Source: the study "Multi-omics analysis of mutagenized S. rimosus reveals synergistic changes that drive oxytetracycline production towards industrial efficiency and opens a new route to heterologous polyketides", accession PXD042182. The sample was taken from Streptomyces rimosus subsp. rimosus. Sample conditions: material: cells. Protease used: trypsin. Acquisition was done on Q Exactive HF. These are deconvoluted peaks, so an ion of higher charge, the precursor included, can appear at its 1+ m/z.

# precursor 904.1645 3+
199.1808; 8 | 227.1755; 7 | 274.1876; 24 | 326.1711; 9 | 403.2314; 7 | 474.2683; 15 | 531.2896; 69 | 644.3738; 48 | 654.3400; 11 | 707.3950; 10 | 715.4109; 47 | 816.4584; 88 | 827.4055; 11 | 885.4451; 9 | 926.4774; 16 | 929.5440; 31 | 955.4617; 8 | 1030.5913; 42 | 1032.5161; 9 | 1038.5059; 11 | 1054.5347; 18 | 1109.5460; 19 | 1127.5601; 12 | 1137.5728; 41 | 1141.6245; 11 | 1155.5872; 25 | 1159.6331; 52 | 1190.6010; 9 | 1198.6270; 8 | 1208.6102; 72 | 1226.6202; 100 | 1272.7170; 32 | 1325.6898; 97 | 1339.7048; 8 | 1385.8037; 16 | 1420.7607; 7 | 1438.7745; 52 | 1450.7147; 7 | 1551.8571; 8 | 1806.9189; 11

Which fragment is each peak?
y2 +VR 274.1876
y3 +E 403.2314
y4 +A 474.2683
y5 +G 531.2896
y6 +L 644.3738
y7 +A 715.4109
y8 +T 816.4584
y9 +L 929.5440
y10 +T 1030.5913
y11 +E 1159.6331
y12 +I 1272.7170
y13 +L 1385.8037
b8 827.4055
b9 +V 926.4774
b10 +Q 1054.5347
b11 +T 1155.5872
b12 +A 1226.6202
b13 +V 1325.6898
b14 +L 1438.7745
b15 +I 1551.8571
y11-H2O 1141.6245
b11-H2O 1137.5728
b12-H2O 1208.6102
b13-H2O^2 654.3400
b14-H2O 1420.7607
a12 1198.6270
int(LI-CO) 199.1808
int(LI) 227.1755

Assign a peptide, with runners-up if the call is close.
VTGSLHMTVQTAVLIETLTALGAEVR - 0.99